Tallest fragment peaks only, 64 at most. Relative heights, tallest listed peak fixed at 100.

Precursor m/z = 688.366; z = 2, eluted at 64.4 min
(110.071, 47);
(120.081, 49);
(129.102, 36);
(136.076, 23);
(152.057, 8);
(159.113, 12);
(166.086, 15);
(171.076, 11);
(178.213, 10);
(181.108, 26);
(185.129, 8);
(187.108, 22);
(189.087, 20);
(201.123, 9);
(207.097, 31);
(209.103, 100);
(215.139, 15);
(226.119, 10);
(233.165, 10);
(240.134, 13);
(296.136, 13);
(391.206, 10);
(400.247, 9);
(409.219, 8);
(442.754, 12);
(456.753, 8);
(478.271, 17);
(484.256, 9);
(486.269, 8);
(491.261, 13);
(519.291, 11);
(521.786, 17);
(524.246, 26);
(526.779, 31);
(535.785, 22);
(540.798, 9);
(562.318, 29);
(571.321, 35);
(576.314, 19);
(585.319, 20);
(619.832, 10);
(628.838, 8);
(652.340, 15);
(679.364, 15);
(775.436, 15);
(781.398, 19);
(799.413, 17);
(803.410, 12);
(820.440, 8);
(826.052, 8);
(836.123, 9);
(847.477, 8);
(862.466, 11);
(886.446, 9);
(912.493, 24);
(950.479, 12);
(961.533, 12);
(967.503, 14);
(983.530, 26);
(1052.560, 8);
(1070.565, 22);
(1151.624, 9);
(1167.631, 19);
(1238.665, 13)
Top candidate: HASLDKFLASVST
Probability correct: 99%
Other candidates: n/a
Mods: none; Elemental formula: C61H98N16O20; Cleavages seen: 12 of 12; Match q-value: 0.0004; Measured neutral mass: 1374.717 Da; Order not fixed by the main ion series: none
Peak labels:
m/z 110.071: Imm-H
m/z 120.081: Imm-F
m/z 159.113: int(SV-CO)
m/z 181.108: a2
m/z 185.129: int(LA)
m/z 187.108: int(SV)
m/z 189.087: y2-H2O
m/z 201.123: int(SL)
m/z 207.097: y2
m/z 209.103: b2
m/z 296.136: b3
m/z 391.206: b4-H2O
m/z 409.219: b4
m/z 456.753: b8++
m/z 484.256: y9++
m/z 524.246: b5
m/z 526.779: b10-H2O++
m/z 535.785: b10++
m/z 540.798: y10++
m/z 576.314: b11-H2O++
m/z 585.319: b11++
m/z 619.832: y12++
m/z 628.838: b12++
m/z 652.340: b6
m/z 679.364: parent-H2O++
m/z 781.398: b7-H2O
m/z 799.413: b7
m/z 912.493: b8
m/z 950.479: y9-NH3
m/z 967.503: y9
m/z 983.530: b9
m/z 1052.560: b10-H2O
m/z 1070.565: b10
m/z 1151.624: b11-H2O
m/z 1167.631: y11
m/z 1238.665: y12

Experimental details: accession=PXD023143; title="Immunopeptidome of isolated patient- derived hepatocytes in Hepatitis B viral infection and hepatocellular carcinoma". Sampled organism(s): Homo sapiens. Sample details: extract: HLA-I bound peptides (immunoprecipitation). The peptides were not produced by a protease digestion step. MS/MS on Orbitrap Fusion Lumos, fragmentation by HCD.